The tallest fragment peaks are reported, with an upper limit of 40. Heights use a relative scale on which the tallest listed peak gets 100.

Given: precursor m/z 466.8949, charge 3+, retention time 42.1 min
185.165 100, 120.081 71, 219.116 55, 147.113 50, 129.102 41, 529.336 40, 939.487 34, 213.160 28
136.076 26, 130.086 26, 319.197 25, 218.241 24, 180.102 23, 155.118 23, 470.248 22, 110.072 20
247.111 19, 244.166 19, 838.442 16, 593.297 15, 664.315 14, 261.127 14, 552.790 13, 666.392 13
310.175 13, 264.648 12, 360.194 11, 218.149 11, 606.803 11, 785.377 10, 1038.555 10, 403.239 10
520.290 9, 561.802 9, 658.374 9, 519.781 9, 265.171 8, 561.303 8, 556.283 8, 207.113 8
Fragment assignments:
- 147.113: y1+
- 310.175: y2+
- 264.648: y4++
- 606.803: y10++
- 664.315: y11++
- 556.283: b5+
- 129.102: y1-H2O+
- 130.086: y1-NH3+
- 120.081: imm. F
- 136.076: imm. Y
Interpretation: AN[Deamidated]NRVADEAFYK - 90%; else ANN[Deamidated]RVADEAFYK - 5%
Same sequence; the site is what is uncertain.
Theoretical neutral mass: 1397.6575 Da
Share of listed intensity explained: 31%
Backbone bonds with an ion: 6 of 11
Organism: Mus musculus
Order not fixed by the main ion series: N3-V5, A6-E8, A9-F10

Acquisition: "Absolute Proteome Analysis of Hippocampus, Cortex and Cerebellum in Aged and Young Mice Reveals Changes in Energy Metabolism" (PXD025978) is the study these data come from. Species sampled: Mus musculus. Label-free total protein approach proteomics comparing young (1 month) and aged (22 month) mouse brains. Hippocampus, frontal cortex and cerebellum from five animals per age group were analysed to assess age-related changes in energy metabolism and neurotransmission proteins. The proteins had been digested by trypsin. Acquisition: HCD on Q Exactive HF.